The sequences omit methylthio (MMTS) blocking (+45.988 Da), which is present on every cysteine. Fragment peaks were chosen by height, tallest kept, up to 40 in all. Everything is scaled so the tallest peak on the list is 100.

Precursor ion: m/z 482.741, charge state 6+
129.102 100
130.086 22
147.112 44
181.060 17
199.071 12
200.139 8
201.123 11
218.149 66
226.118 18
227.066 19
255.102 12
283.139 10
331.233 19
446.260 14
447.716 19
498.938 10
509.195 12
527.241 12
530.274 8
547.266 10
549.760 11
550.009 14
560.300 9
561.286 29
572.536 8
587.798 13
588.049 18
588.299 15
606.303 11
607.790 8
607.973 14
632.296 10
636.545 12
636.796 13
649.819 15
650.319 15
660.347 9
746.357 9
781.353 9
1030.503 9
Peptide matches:
1) EDGNKPGKEDGN(deam)GVHVVKPGDTVN(deam)DIAK (confidence 0.50)
2) EDGNKPGKEDGNGVHVVKPGDTVN(deam)DIAK via the M+1 peak (confidence 0.15)
3) EDGN(deam)KPGKEDGNGVHVVKPGDTVN(deam)DIAK (confidence 0.10)
Identified fragments under the best match: 129.102 [y1-H2O] | 130.086 [y1-NH3] | 147.112 [y1] | 200.139 [y2-H2O] | 201.123 [y2-NH3] | 218.149 [y2] | 227.066 [b2-H2O] | 331.233 [y3] | 446.260 [y4] | 527.241 [internal PGKED] | 561.286 [y5] | 1030.503 [y10]

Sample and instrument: Source organism: Homo sapiens. NaHS (100 nM, 30 min) then MMTS; anti-PKM2 immunoprecipitation; on-bead IAM alkylation, Lys-C/trypsin digestion, C18 desalting; nanoLC C18 BEH, Orbitrap Elite DDA top15 HCD with targeted inclusion list. Conditions of this sample: strain: MDA-MB-231; material: cell lysate; treatment: sodium hydrosulfide (NaHS); dose: 100 nM for 30 min; extract: anti-PKM2 immunoprecipitation. Digestion protease: trypsin. Fragmentation technique: HCD.